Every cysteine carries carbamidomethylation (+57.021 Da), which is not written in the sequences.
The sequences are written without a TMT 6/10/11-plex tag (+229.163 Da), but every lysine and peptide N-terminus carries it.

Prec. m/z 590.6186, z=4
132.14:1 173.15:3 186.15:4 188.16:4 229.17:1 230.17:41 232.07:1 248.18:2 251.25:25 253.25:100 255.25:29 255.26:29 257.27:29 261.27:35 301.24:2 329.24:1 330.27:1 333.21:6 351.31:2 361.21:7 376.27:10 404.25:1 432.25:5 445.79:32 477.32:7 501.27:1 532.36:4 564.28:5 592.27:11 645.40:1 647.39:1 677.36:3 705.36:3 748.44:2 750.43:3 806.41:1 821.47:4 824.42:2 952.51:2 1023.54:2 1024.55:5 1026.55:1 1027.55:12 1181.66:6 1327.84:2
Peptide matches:
1. VKPDKTGVVTDGVK	high
Modifications: only the fixed ones | Formula: C95[13C]16H191N21[15N]4O29 | Theoretical neutral mass: 2358.4658 Da | Precursor error: -8.7 ppm | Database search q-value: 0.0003 | Neutral mass: 2358.445 Da
Explained peaks:
230.17	whole tag
301.24	a1+
329.24	b1+
376.27	y1+
532.36	y3+
647.39	y4+
748.44	y5+

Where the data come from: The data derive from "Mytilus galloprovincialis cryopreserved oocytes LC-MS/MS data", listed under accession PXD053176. The sample under study is from Mytilus galloprovincialis. Sample details: material: oocytes; multiplexed conditions: seawater control, DMSO 1.5 M, ethylene glycol 1.5 M, each cryoprotectant with flash freezing or monitored slow freezing; fraction: 7. The sample was digested using trypsin. Measurements were performed with LTQ Orbitrap Elite as the instrument.